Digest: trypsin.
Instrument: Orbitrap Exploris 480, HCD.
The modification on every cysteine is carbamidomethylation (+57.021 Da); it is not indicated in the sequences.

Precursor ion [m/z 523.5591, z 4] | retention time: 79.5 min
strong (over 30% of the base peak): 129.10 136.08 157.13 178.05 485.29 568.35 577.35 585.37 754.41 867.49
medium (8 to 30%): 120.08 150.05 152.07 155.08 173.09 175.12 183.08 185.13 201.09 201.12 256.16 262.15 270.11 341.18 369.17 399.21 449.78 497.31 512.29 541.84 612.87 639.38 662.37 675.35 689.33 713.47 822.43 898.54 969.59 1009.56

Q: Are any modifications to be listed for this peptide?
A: No modifications to list.

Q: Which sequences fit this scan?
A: KPTVAAADLAAIAGQKPVITR (confidence 90%)

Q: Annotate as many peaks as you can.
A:
  157.13 int. LA-CO
  175.12 y1
  185.13 int. LA
  201.12 int. TV
  256.16 int. LAA
  449.78 y8^2+
  485.29 y9^2+
  497.31 b5
  541.84 y10^2+
  568.35 b6
  577.35 y11^2+
  585.37 y5
  612.87 y12^2+
  639.38 b7
  713.47 y6
  754.41 b8
  867.49 b9
  898.54 y8
  969.59 y9
  1009.56 b11

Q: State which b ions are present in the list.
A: b5, b6, b7, b8, b9 and b11.

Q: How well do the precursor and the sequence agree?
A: Against the calculated m/z of 523.5626, the error is -6.6 ppm.

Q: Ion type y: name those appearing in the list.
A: y1, y5, y6, y8, y9, y10, y11 and y12.